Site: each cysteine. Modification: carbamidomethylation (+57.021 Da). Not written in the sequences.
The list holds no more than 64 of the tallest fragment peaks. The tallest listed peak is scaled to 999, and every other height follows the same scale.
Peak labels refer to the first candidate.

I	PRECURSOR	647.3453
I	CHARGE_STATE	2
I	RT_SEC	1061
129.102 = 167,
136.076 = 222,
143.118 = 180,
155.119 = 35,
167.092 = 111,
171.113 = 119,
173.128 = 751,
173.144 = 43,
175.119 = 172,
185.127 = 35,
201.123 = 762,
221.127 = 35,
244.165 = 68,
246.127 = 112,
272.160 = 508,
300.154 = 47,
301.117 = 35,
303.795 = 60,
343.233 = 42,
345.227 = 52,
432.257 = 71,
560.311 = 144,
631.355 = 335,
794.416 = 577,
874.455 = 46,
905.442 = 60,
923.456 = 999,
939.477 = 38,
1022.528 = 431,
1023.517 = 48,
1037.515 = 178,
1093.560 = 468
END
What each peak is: y1+ (175.119), y3+ (345.227), y4+ (432.257), y5+ (560.311), y6+ (631.355), y7+ (794.416), y8+ (923.456), y9+ (1022.528), y10+ (1093.560), b2+ (201.123), b3+ (272.160), y8-H2O+ (905.442), a2+ (173.128), a3+ (244.165), internal-AV-CO (143.118), internal-AV (171.113), internal-LA (185.127), internal-AVE (300.154), Y immonium (136.076)
Interpretation: SLAVEYAQSGIR 0.99
Mods: none | Theoretical neutral mass: 1292.6725 Da | Precursor error: +2.8 ppm | Bonds covered: 9 of 11 | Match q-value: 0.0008 | Stretches of unproven order: S1-L2, G10-I11

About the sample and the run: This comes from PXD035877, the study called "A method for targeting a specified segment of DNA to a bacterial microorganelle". Source species: Escherichia coli. Recorded for this sample: strain: JW0336 (Keio collection, lacI deletion); material: affinity-purified Pdu microcompartments; treatment: L-arabinose induction; dose: 0.4% L-arabinose; time: 1 h induction; medium: M9 minimal medium with 0.2% glucose; extract: SDS-PAGE gel band tryptic digest; method: nanoLC C18, solariX XR FT-ICR, HCD MS/MS. enzyme=trypsin. Fragmentation by HCD.